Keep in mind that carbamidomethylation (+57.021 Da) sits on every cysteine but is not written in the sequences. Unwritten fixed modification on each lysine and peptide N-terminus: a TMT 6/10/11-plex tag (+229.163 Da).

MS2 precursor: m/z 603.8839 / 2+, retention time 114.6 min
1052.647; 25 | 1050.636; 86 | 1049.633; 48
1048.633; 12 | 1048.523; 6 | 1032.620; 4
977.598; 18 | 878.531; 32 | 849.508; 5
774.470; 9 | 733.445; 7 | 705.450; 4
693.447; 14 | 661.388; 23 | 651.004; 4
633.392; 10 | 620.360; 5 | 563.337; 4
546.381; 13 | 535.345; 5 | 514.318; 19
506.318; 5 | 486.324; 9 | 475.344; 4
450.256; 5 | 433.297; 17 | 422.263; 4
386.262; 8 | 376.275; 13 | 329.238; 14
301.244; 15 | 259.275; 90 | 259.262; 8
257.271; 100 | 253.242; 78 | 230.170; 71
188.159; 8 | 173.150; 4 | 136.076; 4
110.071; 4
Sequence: VGQFIGK (confidence 98%)
Formula: C51[13C]8H97N11[15N]2O13 | Calculated mass: 1205.7538 Da | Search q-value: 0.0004 | Residues whose order the peaks leave open: none
Explained peaks: 376.275 -> y1, 433.297 -> y2, 546.381 -> y3, 693.447 -> y4, 878.531 -> y6, 329.238 -> b1, 386.262 -> b2, 514.318 -> b3, 661.388 -> b4, 774.470 -> b5, 301.244 -> a1, 486.324 -> a3, 633.392 -> a4, 230.170 -> tag ion

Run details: Sample species: Mytilus galloprovincialis. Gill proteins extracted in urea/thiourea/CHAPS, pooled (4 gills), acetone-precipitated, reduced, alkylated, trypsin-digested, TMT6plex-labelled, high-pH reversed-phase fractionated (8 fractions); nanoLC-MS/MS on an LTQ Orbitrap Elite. Protease for the digest: trypsin. Acquisition was done on LTQ Orbitrap Elite.